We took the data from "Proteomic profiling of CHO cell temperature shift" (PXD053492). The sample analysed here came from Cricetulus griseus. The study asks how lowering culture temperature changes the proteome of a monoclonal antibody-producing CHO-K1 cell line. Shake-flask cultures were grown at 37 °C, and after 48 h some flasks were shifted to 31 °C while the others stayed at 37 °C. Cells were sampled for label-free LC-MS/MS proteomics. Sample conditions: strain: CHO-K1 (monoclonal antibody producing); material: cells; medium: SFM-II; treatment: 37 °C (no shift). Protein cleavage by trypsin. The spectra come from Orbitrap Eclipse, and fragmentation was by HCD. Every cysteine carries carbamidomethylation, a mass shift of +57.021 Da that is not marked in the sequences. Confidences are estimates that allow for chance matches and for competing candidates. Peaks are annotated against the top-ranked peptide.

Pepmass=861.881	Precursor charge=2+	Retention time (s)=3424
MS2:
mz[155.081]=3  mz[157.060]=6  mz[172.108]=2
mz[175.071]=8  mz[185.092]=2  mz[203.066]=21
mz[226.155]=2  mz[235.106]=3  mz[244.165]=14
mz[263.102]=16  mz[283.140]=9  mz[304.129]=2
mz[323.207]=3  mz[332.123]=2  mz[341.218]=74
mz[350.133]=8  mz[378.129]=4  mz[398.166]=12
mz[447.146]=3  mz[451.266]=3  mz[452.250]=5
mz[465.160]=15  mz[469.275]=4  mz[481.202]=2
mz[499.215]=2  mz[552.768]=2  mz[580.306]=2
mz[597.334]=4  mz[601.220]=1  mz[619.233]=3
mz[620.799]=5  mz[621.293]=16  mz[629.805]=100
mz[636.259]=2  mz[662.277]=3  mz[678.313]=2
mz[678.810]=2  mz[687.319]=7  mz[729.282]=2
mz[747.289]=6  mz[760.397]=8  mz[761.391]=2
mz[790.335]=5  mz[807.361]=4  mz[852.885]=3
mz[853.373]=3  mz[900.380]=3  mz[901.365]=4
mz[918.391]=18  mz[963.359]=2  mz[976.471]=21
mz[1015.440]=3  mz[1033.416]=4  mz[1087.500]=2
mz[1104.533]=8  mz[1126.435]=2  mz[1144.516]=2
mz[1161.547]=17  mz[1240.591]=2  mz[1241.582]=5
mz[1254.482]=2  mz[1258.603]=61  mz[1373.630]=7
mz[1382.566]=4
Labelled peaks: y2 (244.165) | y3 (341.218) | y4 (469.275) | y5 (597.334) | y6 (760.397) | y8 (976.471) | y9 (1104.533) | y9++ (552.768) | y10 (1161.547) | y11 (1258.603) | y11++ (629.805) | y12 (1373.630) | y12++ (687.319) | b2 (203.066) | b3 (350.133) | b4 (465.160) | b6 (619.233) | b7 (747.289) | b9 (963.359) | b10 (1126.435) | b11 (1254.482) | y2-H2O (226.155) | y3-H2O (323.207) | y4-H2O (451.266) | y4-NH3 (452.250) | y5-NH3 (580.306) | y9-NH3 (1087.500) | y10-NH3 (1144.516) | y11-H2O (1240.591) | y11-NH3 (1241.582) | y11-H2O++ (620.799) | y11-NH3++ (621.293) | y12-H2O++ (678.313) | y12-NH3++ (678.810) | b3-H2O (332.123) | b4-H2O (447.146) | b6-H2O (601.220) | b7-H2O (729.282) | a2 (175.071) | precursor-NH3++ (853.373) | internal-PG (155.081) | internal-DF-CO (235.106) | internal-DF (263.102) | internal-PGQ (283.140) | internal-DFD (378.129) | internal-DPGQ (398.166) | internal-PGQDT (499.215) | internal-PGQDTY (662.277)
Best candidate: SDFDPGQDTYQQPPK (prob. 99%)
Modifications: none
Chemical formula: C75H107N19O28
Calculated monoisotopic mass: 1721.7533 Da
Share of listed intensity explained: 88%
Backbone bonds with an ion: 11 of 14
Neutral mass: 1721.747 Da
Residues the ladder does not order: S1-D2, D8-T9, P14-K15